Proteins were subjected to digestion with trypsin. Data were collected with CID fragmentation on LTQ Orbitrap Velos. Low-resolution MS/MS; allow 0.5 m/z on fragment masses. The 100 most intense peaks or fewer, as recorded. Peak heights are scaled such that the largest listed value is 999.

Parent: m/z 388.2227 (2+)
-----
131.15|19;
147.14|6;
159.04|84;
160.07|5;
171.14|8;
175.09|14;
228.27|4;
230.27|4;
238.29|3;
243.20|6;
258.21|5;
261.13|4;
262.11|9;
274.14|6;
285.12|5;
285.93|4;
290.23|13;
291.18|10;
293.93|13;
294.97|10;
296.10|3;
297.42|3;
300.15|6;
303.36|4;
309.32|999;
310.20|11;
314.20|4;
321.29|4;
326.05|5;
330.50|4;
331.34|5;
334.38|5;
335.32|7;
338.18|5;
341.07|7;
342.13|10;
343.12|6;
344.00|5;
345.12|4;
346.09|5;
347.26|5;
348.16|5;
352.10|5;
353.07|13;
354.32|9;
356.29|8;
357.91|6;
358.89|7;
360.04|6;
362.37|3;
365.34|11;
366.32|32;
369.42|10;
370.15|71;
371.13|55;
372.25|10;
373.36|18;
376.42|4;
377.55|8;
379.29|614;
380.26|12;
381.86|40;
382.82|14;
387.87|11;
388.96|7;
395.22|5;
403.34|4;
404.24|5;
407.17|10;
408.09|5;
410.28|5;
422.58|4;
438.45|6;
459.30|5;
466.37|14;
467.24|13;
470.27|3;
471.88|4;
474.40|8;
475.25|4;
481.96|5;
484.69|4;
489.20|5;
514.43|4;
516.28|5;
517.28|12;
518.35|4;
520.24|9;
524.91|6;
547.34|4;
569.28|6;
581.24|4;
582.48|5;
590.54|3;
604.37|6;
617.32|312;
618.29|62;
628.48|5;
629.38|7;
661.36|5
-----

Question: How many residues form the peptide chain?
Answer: 7 residues.

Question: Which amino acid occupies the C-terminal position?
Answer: Lysine, written K.

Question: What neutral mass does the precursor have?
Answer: Take the m/z, subtract 1.00728, multiply what remains by 2, and you get 774.431 Da.

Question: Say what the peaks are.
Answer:
- y5+, 617.32
- y5++, 309.32
- b2+, 159.04
- precursor-H2O++, 379.29
- y5+ M+1, 618.29

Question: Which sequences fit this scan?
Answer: GTPILM(ox)K (confidence 0.90)

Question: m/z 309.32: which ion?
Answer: The signal at m/z 309.32 is annotated y5++: the last 5 residues (PILMK), charge 2+.

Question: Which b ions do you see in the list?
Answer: b2.

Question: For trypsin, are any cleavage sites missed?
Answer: Missed sites: 0.

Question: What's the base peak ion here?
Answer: The signal at m/z 309.32 is annotated y5++: the last 5 residues (PILMK), charge 2+.